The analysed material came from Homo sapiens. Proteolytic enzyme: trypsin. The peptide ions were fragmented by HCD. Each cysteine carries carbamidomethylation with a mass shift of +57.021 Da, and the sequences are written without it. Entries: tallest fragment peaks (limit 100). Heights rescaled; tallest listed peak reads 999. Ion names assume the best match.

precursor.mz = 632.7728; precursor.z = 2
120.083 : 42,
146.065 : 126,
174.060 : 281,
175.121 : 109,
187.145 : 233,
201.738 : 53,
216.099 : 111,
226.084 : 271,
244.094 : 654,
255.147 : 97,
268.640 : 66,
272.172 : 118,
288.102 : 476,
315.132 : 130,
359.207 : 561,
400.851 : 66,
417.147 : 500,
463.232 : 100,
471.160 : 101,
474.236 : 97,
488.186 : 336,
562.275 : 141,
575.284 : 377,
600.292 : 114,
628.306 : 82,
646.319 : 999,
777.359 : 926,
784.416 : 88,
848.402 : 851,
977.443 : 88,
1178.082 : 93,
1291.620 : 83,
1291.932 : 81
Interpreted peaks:
y1 175.121
y2 272.172
y3 359.207
y4 474.236
y5 575.284
y6 646.319
y7 777.359
y8 848.402
y9 977.443
b1 174.060
b2 288.102
b3 417.147
b4 488.186
y2-NH3 255.147
y6-H2O 628.306
b4-NH3 471.160
a1 146.065
internal-NE-CO 216.099
internal-NE-H2O 226.084
internal-NE 244.094
internal-NEA 315.132
Best hit: [Acetyl]-MNEAMATDSPR
Probability: 0.99
Could also be: nothing close
Elemental formula: C49H81N15O20S2 | Monoisotopic mass: 1263.5224 Da | Precursor mass error: +6.9 ppm | Intensity explained: 86% | Protein: BCAS3 microtubule associated cell migration factor (BCAS3, Q9H6U6) | Protein positions: 1-11 | Species: Homo sapiens